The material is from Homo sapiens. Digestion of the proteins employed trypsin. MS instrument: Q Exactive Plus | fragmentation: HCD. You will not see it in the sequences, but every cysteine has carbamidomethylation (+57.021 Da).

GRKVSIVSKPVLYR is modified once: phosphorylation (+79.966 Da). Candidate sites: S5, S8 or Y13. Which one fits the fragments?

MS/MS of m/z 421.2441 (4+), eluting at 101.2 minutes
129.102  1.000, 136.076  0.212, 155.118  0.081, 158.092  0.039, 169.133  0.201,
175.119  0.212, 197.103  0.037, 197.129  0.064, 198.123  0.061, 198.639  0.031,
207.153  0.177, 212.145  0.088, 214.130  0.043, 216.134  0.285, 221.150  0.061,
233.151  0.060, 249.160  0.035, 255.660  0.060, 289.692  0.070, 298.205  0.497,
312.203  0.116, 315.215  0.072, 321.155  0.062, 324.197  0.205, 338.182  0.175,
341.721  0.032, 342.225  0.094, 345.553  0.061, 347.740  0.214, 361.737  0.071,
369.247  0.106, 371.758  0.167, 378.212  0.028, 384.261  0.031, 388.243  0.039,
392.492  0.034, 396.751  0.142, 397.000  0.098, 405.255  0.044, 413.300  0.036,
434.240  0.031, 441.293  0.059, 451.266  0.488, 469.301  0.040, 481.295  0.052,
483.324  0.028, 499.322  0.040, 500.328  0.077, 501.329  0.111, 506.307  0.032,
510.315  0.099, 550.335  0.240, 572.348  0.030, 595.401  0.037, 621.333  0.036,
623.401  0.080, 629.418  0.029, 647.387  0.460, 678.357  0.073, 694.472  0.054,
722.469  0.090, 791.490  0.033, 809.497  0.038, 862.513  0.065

Localized to S5: GRKVS[Phospho]IVSKPVLYR. Agreement with y8^2+ at 481.295 and y7 at 862.513 is found for S5 but not for S8. The assignment to S5 agrees with y3 at 451.266, y4 at 550.335 and y5 at 647.387, while the assignment to Y13 does not.

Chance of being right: 0.99
Labelled peaks:
mz,ion
175.119,y1
338.182,y2
451.266,y3
550.335,y4
647.387,y5
324.197,y5^2+
388.243,y6^2+
862.513,y7
481.295,y8^2+
621.333,y10^2+
214.130,b2
342.225,b3
441.293,b4
221.150,b4^2+
378.212,b10^3+
158.092,y1-NH3
321.155,y2-NH3
434.240,y3-NH3
572.348,y10-H3PO4^2+
197.103,b2-NH3
212.145,b4-H2O^2+
510.315,b5-H3PO4
255.660,b5-H3PO4^2+
623.401,b6-H3PO4
312.203,b6-H3PO4^2+
722.469,b7-H3PO4
361.737,b7-H3PO4^2+
809.497,b8-H3PO4
405.255,b8-H3PO4^2+
469.301,b9-H3PO4^2+
413.300,a4
396.751,p-H3PO4^4+
169.133,PV-CO internal
197.129,PV internal
198.123,SK-H2O internal
216.134,SK internal
136.076,imm Y
397.000,p-H3PO4^4+ isotope